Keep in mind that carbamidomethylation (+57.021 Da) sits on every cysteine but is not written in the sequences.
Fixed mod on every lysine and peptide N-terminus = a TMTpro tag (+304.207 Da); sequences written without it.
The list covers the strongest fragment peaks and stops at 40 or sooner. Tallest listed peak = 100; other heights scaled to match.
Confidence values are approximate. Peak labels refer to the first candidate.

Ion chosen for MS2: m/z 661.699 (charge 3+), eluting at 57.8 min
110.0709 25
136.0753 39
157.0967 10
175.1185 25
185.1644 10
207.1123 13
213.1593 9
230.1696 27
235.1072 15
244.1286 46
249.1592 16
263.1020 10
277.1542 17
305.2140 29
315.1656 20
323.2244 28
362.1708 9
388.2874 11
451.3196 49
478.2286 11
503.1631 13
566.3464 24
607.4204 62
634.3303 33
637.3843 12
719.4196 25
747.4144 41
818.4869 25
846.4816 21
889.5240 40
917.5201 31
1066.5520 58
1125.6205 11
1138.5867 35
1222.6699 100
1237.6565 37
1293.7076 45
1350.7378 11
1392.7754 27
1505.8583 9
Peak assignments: no assignments
Plausible peptides: not identified
Neutral mass: 1982.075 Da

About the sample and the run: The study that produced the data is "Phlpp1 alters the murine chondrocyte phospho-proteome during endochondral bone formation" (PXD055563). Sample: Mus musculus. Sample conditions: material: chondrocytes; extract: total protein (unenriched); fraction: 12. Enzyme: trypsin. Data acquired on Orbitrap Fusion Lumos.